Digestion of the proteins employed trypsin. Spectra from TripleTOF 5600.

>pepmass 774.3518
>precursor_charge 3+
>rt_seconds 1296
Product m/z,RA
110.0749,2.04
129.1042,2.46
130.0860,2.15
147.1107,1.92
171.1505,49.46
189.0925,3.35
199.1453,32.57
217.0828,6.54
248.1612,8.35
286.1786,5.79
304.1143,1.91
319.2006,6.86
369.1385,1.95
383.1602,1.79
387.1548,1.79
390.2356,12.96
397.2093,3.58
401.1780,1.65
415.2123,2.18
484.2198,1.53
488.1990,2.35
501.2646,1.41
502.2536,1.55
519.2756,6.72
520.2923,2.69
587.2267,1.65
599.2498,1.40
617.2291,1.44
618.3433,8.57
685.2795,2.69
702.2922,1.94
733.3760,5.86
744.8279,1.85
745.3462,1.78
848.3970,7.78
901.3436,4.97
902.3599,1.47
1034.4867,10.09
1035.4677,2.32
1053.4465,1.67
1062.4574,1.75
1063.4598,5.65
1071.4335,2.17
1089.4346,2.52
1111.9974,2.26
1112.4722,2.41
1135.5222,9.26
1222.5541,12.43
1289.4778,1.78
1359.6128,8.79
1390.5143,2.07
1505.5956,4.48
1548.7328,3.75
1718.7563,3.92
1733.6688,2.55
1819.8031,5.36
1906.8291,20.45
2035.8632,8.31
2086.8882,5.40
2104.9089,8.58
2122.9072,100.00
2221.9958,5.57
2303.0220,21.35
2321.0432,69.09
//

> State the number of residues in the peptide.
21 amino acid residues.

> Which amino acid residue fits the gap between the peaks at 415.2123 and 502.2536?
They sit 87.0413 apart, and that matches serine (S) (residue mass 87.0320).

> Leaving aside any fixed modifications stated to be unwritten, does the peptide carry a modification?
The answer is no.

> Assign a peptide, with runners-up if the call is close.
VVSESTTEEHSTWDDVEAATK, very strong, 99%

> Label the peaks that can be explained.
y1-NH3 at 130.0860, y1 at 147.1107, a2 at 171.1505, b2 at 199.1453, int SE at 217.0828, y2 at 248.1612, b3 at 286.1786, int SES at 304.1143, y3 at 319.2006, y4 at 390.2356, b4-H2O at 397.2093, b4 at 415.2123, y5-H2O at 501.2646, b5 at 502.2536, y5 at 519.2756, y6 at 618.3433, y7 at 733.3760, y13++ at 744.8279, y8 at 848.3970, y9 at 1034.4867, y19-NH3++ at 1053.4465, y10 at 1135.5222, y11 at 1222.5541, y12 at 1359.6128, y15 at 1718.7563, y16 at 1819.8031, y17 at 1906.8291, y18 at 2035.8632, y19-H2O at 2104.9089, y19 at 2122.9072, y20 at 2221.9958, precursor at 2321.0432

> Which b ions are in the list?
b2, b3, b4 and b5.